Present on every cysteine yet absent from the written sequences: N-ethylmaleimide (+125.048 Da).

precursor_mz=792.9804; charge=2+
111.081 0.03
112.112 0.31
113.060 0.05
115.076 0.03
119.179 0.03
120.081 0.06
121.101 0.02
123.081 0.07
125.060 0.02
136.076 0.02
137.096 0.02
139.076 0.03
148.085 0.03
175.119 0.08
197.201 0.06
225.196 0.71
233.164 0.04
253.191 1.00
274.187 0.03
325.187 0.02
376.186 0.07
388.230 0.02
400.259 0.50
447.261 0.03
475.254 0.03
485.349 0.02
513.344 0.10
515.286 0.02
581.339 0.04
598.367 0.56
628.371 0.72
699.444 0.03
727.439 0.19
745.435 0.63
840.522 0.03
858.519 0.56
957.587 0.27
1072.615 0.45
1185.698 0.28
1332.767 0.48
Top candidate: [+26.0157]-ILFLDVLFPLNVR 0.90
Mods: an acetaldehyde adduct on the N-terminus | Calculated mass: 1583.9439 Da | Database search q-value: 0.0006 | Precursor neutral mass: 1583.946 Da | Stretches of unproven order: I1-L2, P9-L10
Ion assignments:
111.081 0.03 = n/a
112.112 0.31 = a1
113.060 0.05 = n/a
115.076 0.03 = n/a
119.179 0.03 = n/a
120.081 0.06 = imm. F
121.101 0.02 = n/a
123.081 0.07 = n/a
125.060 0.02 = n/a
136.076 0.02 = n/a
137.096 0.02 = n/a
139.076 0.03 = n/a
148.085 0.03 = n/a
175.119 0.08 = y1
197.201 0.06 = n/a
225.196 0.71 = a2
233.164 0.04 = n/a
253.191 1.00 = b2
274.187 0.03 = y2
325.187 0.02 = internal PLN
376.186 0.07 = internal FLD
388.230 0.02 = y3
400.259 0.50 = b3
447.261 0.03 = n/a
475.254 0.03 = internal FLDV
485.349 0.02 = a4
513.344 0.10 = b4
515.286 0.02 = n/a
581.339 0.04 = y5-NH3
598.367 0.56 = y5
628.371 0.72 = b5
699.444 0.03 = a6
727.439 0.19 = b6
745.435 0.63 = y6
840.522 0.03 = b7
858.519 0.56 = y7
957.587 0.27 = y8
1072.615 0.45 = y9
1185.698 0.28 = y10
1332.767 0.48 = y11

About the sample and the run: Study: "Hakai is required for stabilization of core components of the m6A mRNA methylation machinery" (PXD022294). Source organism: Drosophila melanogaster. Experimental condition: strain: S2R+; material: cells; genotype: control knockdown (lacZ dsRNA). Digestion protease: trypsin. Spectra were acquired by HCD fragmentation; the instrument was Q Exactive Plus.